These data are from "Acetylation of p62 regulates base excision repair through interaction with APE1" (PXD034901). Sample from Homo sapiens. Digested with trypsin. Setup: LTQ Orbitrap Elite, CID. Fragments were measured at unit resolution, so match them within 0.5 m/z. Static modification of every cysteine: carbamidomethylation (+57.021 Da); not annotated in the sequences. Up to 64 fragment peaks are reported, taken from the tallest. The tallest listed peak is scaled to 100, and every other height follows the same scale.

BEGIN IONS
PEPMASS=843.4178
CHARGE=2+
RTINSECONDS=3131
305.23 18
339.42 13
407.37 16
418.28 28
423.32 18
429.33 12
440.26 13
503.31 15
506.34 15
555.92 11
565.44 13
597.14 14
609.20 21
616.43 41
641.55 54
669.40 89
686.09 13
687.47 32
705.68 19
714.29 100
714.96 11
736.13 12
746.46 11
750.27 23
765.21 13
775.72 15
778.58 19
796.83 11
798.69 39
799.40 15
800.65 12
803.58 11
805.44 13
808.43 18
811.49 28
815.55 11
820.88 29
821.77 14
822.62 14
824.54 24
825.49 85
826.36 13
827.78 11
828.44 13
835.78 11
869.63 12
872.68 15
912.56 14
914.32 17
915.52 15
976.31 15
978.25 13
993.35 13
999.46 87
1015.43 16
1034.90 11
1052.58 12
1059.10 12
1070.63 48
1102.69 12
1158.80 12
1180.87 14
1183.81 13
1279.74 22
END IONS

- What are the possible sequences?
  - [Gln->pyro-Glu]-QFPFLASNYEVIM[Oxidation]K (prob. 0.99)

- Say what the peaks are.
  407.37 (y3) | 503.31 (b4) | 506.34 (y4) | 616.43 (b5) | 669.40 (b6-18) | 687.47 (b6) | 714.29 (y12^2) | 746.46 (a7) | 798.69 (y6) | 912.56 (y7) | 999.46 (y8) | 1052.58 (y9-18) | 1070.63 (y9) | 1183.81 (y10) | 1279.74 (b11)